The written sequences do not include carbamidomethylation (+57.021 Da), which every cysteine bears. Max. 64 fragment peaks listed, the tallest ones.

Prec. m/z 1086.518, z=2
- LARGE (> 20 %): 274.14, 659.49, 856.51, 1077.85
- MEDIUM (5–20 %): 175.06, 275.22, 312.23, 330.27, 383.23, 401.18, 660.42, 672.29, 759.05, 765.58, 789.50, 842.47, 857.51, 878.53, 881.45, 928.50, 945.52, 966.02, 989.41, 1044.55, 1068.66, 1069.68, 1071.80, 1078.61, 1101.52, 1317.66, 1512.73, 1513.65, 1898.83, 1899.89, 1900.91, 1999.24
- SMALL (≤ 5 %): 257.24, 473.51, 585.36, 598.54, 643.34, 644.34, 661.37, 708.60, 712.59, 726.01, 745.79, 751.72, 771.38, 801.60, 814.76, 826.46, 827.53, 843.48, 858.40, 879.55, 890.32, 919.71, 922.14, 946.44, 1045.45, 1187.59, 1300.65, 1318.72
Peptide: [Acetyl]-SISAQNPDISGDRQSGQDVR (prob. 0.90)
Chemical formula: C86H142N30O36 | Calculated monoisotopic mass: 2171.0203 Da | Share of listed intensity explained: 55%
Ions assigned: 175.06 is y1 | 257.24 is y2-NH3 | 274.14 is y2 | 312.23 is b3-H2O | 330.27 is b3 | 383.23 is b4-H2O | 401.18 is b4 | 659.49 is y12(2+) | 765.58 is y14(2+) | 771.38 is y7-H2O | 789.50 is y7 | 922.14 is y17(2+) | 928.50 is y8-NH3 | 945.52 is y8 | 946.44 is y8 iso1 | 1077.85 is precursor-H2O(2+) | 1187.59 is y11-NH3 | 1300.65 is y12-NH3 | 1317.66 is y12 | 1318.72 is y12 iso1 | 1512.73 is y14-NH3 | 1513.65 is y14-NH3 iso1 | 1898.83 is b18

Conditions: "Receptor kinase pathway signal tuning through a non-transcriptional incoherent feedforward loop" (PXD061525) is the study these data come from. The sample was obtained from Arabidopsis thaliana. The sample: treatment: mock; material: seedlings; time: 2 h treatment; extract: anti-GFP immunoprecipitate, MAKR5 gel band 60-100 kDa. Proteolysis was carried out with trypsin. Spectra from Orbitrap Fusion. Low-resolution MS/MS; allow 0.5 m/z on fragment masses.